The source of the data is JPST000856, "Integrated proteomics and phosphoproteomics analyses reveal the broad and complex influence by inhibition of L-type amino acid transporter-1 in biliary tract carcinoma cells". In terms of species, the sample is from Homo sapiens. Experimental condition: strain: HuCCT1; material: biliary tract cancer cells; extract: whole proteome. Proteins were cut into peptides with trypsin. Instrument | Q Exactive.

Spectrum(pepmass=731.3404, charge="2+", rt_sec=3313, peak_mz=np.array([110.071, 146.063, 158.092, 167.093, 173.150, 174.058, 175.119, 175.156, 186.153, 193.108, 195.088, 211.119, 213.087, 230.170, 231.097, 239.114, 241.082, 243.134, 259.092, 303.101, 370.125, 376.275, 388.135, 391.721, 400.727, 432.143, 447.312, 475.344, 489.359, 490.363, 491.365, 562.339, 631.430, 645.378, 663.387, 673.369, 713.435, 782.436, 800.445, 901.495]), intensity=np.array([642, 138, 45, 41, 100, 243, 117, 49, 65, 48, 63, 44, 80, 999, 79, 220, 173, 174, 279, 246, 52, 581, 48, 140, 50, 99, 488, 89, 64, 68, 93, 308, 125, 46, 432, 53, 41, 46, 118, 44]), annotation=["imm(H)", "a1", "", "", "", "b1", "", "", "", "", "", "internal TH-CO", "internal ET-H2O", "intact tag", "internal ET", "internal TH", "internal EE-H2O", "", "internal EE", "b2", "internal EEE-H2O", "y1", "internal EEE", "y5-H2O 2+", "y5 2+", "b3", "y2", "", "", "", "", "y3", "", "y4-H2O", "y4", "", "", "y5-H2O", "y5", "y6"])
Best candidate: [+42.0106]-MEEETHTDAK[+229.1629]
Estimated probability: 99%
Elemental formula: C57[13C]4H97N14[15N]O24S
Monoisotopic mass: 1460.6656 Da
Mass error: +0.4 ppm
Share of listed intensity explained: 82%
Organism: Homo sapiens
Measured neutral mass: 1460.666 Da